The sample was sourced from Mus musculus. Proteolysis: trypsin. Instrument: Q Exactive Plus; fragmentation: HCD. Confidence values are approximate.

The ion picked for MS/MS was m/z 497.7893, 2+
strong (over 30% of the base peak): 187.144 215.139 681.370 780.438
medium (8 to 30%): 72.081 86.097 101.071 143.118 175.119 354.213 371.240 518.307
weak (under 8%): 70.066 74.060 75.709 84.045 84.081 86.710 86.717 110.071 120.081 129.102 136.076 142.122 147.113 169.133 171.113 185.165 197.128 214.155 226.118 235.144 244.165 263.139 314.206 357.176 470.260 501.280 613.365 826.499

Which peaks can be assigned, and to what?
| m/z | ion |
|---|---|
| 187.144 | a2 |
| 780.438 | y6 |
| 681.370 | y5 |
| 215.139 | b2 |
| 518.307 | y4 |
| 86.097 | immonium L/I |
| 72.081 | immonium V |
| 354.213 | y3-NH3 |
| 371.240 | y3 |
| 175.119 | y1 |
| 235.144 | internal VY-CO |
| 70.066 | immonium P |
| 120.081 | immonium F |
| 136.076 | immonium Y |
| 263.139 | internal VY |
| 501.280 | y4-NH3 |
| 314.206 | b3 |
| 197.128 | b2-H2O |
| 74.060 | a1 |

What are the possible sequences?
TIVYFPVR
Conf.: very high
Could also be: none close

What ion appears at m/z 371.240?
The signal at m/z 371.240 corresponds to y3, namely the last 3 residues (PVR), charge 1+.

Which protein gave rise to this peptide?
Glutathione S-transferase P 1 (Gstp1, P19157), residues 5 to 12.